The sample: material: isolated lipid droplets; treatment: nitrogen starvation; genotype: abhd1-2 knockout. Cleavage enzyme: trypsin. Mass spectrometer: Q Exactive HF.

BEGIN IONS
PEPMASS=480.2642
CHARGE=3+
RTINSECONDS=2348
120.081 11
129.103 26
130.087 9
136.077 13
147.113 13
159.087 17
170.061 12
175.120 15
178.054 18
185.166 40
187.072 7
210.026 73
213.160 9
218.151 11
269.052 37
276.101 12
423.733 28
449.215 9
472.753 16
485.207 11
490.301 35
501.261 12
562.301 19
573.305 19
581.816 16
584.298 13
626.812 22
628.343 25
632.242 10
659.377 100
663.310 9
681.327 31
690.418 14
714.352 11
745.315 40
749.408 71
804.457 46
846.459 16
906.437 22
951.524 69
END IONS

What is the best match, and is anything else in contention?
VIGAM(ox)FNTVSQKK 0.99

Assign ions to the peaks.
120.081 -> imm. F, 129.103 -> y1-H2O, 130.087 -> y1-NH3, 147.113 -> y1, 185.166 -> a2, 213.160 -> b2, 276.101 -> GAM(ox) internal, 490.301 -> y4, 690.418 -> y6, 804.457 -> y7, 951.524 -> y8

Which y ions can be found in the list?
y1, y4, y6, y7 and y8.

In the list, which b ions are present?
b2.

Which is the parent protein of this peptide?
UDP-glucose 6-dehydrogenase (CHLRE_06g278185v5, A8J914), residues 315 to 327.

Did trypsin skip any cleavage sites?
Yes, 1: after K12.